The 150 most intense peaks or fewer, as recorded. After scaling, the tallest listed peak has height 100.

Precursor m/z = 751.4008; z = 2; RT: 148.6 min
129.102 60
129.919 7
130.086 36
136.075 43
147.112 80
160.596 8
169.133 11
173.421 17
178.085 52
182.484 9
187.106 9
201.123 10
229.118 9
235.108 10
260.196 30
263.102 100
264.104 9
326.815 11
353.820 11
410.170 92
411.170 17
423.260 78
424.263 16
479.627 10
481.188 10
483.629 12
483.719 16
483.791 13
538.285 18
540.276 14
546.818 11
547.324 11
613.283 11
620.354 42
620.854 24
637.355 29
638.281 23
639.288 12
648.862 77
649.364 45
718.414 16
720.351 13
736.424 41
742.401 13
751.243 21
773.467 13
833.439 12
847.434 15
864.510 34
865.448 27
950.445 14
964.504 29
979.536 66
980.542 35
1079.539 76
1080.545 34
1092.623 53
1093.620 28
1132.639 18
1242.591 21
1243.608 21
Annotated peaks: none made
Leading candidate: not identified

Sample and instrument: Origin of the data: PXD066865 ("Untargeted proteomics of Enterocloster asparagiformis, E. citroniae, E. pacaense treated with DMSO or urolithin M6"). Recorded for this sample: material: cell lysate; treatment: vehicle (DMSO); time: 4 h. Enzymatic digestion was performed using trypsin. The mass spectrometer used for acquisition was Orbitrap Fusion.